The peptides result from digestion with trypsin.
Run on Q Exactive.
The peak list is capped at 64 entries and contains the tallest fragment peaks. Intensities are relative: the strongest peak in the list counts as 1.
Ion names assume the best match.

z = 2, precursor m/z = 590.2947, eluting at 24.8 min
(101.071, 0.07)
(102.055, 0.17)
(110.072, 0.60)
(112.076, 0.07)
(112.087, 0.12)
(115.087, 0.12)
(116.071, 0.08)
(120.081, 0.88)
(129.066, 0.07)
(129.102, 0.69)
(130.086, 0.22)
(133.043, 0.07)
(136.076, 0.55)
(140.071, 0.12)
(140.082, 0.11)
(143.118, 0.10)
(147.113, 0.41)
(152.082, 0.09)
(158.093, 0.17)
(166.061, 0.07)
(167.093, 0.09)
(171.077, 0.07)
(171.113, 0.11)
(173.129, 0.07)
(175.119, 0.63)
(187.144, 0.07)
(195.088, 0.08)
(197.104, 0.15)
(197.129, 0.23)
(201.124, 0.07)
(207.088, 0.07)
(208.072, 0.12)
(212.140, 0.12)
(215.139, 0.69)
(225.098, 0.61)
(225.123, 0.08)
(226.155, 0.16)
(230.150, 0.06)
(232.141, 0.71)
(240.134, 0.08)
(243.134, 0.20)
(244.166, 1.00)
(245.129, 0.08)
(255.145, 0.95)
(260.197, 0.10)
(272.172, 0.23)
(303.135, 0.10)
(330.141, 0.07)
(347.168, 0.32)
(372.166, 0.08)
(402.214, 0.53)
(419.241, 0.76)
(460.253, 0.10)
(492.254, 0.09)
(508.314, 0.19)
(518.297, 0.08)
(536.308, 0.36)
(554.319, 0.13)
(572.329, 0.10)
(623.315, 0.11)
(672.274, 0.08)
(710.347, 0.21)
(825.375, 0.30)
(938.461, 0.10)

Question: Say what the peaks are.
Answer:
ion	m/z
H immonium	110.072
F immonium	120.081
y1-H2O	129.102
y1-NH3	130.086
y1	147.113
a2	197.104
b2-H2O	207.088
b2	225.098
y2	260.197
b3	372.166
y4	508.314
b6	672.274
y8-NH3	938.461

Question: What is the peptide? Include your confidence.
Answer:
* SHFNADFTLK (99%)

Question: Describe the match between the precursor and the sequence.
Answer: Using the theoretical m/z of 590.2933, one obtains an error of +2.4 ppm.

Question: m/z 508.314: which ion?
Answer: The signal at m/z 508.314 is annotated y4: the last 4 residues (FTLK), charge 1+.